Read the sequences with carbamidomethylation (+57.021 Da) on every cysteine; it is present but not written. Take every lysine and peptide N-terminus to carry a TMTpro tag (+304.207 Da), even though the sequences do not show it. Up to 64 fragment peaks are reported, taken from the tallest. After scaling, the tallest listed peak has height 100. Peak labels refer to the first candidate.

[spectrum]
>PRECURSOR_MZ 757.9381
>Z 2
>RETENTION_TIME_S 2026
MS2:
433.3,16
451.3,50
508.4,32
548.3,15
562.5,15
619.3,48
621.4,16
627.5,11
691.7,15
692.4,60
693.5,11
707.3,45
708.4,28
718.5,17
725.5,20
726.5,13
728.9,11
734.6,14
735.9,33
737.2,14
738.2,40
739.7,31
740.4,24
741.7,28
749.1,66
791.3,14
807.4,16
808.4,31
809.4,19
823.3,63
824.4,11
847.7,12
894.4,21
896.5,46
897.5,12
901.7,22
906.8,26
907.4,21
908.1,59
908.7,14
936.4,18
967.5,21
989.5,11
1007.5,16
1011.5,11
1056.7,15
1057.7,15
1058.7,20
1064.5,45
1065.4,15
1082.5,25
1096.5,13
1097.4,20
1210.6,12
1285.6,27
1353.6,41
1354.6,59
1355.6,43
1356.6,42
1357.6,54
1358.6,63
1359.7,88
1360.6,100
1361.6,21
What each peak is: y1 = 451.3, y2 = 508.4, y3 = 621.4, y4 = 708.4, y6 = 896.5, y7 = 1011.5, y8 = 1082.5, b1 = 433.3, b3 = 619.3, b5 = 807.4, b6 = 894.4, b7 = 1007.5, b8 = 1064.5, b7-H2O = 989.5, p-H2O++ = 749.1, y6 13C = 897.5, b8 13C = 1065.4
Sequence: QADSTSIGK - 99%
PTMs: only the fixed ones
Formula: C52[13C]14H113N13[15N]4O22
Theoretical neutral mass: 1513.8597 Da
Mass error: +1.3 ppm
Explained intensity: 26%
Cleavages seen: 7 of 8
Protein match: G protein-regulated inducer of neurite outgrowth 1 (GPRIN1, Q7Z2K8)
Species: Homo sapiens
Neutral mass: 1513.862 Da

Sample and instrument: organism=Homo sapiens. The sample: material: retina (macular punch inferior to fovea); mixed in multiplex: post-mortem interval 12 h and 18 h, 7 donors; fraction: high pH fraction 23% acetonitrile. The peptides result from digestion with trypsin. Fragment spectra were generated by CID and measured on Orbitrap Eclipse. Fragments were measured at unit resolution, so match them within 0.5 m/z.